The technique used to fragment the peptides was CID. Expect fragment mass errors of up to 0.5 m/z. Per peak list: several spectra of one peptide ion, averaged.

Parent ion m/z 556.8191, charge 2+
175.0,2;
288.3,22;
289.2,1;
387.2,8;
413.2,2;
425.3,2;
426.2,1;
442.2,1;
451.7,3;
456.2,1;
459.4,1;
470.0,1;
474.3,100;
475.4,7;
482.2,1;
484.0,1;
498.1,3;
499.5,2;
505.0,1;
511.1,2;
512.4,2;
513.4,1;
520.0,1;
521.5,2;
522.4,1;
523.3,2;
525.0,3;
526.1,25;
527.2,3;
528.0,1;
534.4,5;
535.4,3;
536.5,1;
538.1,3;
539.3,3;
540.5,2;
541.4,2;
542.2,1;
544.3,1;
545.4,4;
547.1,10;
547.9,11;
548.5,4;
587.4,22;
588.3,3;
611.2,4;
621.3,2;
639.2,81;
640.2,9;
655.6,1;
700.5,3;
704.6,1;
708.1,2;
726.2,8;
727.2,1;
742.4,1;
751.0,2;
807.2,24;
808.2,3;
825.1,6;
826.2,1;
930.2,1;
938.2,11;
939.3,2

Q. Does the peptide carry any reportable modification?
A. Yes. The peptide carries the following: cyclisation to pyroglutamate on Q1.

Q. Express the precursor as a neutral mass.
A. Result 1111.624 Da; calc: (m/z − 1.00728) × 2.

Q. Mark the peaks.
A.
mz,ion
175.0,y1
288.3,y2
387.2,y3
474.3,y4
587.4,y5
700.5,y6
451.7,y8++
413.2,b4
526.1,b5
639.2,b6
726.2,b7
938.2,b9
807.2,b8-H2O
498.1,a5
611.2,a6
547.9,precursor-H2O++
475.4,y4 13C
527.2,b5 13C
588.3,y5 13C
640.2,b6 13C
727.2,b7 13C
939.3,b9 13C

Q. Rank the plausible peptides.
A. {"Q[Gln->pyro-Glu]VSDLISVLR": "99%"}

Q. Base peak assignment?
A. The ion at m/z 474.3 is y4, corresponding to the last 4 residues (SVLR), charge 1+.

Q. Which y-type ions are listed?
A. y1, y2, y3, y4, y5, y6 and y8.